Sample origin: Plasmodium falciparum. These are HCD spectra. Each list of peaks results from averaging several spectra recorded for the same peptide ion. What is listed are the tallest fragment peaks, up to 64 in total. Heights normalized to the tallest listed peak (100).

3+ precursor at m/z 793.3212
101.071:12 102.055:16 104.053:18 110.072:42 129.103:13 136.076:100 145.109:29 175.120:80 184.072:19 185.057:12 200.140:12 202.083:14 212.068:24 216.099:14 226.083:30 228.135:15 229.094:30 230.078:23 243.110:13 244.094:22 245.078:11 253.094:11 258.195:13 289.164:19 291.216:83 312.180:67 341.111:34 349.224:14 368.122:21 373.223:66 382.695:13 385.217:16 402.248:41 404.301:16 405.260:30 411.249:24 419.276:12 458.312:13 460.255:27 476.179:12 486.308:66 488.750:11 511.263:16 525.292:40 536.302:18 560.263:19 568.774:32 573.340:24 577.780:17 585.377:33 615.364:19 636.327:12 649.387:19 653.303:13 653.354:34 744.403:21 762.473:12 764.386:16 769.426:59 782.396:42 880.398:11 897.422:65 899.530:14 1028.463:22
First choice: (itraq4)-LDLVS(ph)DSS(ph)NDMDEQNVHR - 50% / (itraq4)-LDLVS(ph)DS(ph)SNDMDEQNVHR - 45%
Identified fragments under the best match:
* 175.120 = y_1
* 312.180 = y_2
* 486.308 = b_3
* 373.223 = b_2
* 897.422 = y_7
* 769.426 = b_6-H3PO4
* 110.072 = immonium H
* 782.396 = y_6
* 525.292 = y_4
* 653.354 = y_5
* 585.377 = b_4
* 145.109 = cleaved tag
* 411.249 = y_3
* 230.078 = ND internal
* 1028.463 = y_8
* 104.053 = immonium M
* 764.386 = y_6-H2O
* 102.055 = immonium E
* 202.083 = ND-CO internal
* 258.195 = b_1
* 382.695 = y_6-H2O^2+
* 458.312 = a_3
* 243.110 = QN internal
* 636.327 = y_5-NH3
* 101.071 = immonium Q
* 245.078 = DE internal
* 880.398 = y_7-NH3